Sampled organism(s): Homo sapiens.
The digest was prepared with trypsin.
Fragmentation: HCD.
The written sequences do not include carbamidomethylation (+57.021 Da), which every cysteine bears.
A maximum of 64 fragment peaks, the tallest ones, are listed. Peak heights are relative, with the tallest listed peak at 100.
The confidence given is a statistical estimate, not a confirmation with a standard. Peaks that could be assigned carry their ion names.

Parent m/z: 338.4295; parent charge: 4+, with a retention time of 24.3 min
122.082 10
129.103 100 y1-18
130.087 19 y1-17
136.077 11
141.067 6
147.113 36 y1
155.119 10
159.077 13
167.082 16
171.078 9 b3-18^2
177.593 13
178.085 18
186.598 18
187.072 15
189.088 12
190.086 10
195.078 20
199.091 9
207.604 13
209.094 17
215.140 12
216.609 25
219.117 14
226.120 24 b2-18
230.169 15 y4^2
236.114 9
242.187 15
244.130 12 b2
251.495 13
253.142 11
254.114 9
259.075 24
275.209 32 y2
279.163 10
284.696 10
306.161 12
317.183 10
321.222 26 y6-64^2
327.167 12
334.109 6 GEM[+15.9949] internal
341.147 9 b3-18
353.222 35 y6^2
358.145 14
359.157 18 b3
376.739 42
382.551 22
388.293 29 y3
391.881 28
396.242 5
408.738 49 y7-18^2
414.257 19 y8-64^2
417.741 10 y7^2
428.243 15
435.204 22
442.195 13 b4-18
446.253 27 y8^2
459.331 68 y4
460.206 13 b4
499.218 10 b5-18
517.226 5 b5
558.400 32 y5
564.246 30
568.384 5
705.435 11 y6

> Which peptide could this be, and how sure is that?
- DKDTGEM[+15.9949]VALKK (0.99)

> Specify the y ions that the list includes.
y1, y2, y3, y4, y5, y6, y7 and y8.

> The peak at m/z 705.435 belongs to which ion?
The ion at m/z 705.435 is y6, corresponding to the last 6 residues (MVALKK), charge 1+.

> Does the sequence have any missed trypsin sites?
2, C-terminal to K2 and K11.